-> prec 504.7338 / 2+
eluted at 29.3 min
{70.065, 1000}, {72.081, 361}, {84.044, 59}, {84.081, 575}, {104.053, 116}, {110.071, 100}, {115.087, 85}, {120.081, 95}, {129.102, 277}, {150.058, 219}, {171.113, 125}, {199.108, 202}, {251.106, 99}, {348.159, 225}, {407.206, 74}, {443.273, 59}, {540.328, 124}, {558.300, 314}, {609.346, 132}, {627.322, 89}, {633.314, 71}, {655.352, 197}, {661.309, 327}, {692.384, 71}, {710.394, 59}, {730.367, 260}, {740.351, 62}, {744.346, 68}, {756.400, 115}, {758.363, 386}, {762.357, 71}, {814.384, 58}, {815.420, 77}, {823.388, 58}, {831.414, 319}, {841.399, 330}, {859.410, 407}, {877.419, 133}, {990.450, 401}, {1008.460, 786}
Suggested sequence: RSKADCPTM
Reliability: secure
Theoretical neutral mass: 1007.4528 Da | Error: +0.2 ppm | Matched intensity: 69% | Bond coverage: 5 of 8 | Source protein: Protein Red (IK, Q13123) | Residues: 258-266 | Neutral mass: 1007.453 Da | Residues the ladder does not order: R1-A4
Peak assignments:
70.07,immonium P
84.08,immonium K-NH3
104.05,immonium M
150.06,y1
171.11,internal PT-CO
199.11,internal PT
251.11,y2
348.16,y3
443.27,b4
558.30,b5
633.31,a6
661.31,b6
730.37,a7
740.35,b7-H2O
758.36,b7
831.41,a8
841.40,b8-H2O
859.41,b8
1008.46,parent

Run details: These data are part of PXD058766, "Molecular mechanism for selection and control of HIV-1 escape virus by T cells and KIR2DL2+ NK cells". The study's record names Homo sapiens and Human immunodeficiency virus 1. Conditions of this sample: strain: CD4.221-C*12:02; material: B lymphoblastoid cells; treatment: HIV-1 NL4-3 PolV472A infection; genotype: virus Pol V472A mutant; time: 3 days post infection; extract: HLA class I peptides (W6/32 immunoprecipitation); fraction: even fraction pool. The analysis was done without digesting the sample with a protease. The data come from Q Exactive HF.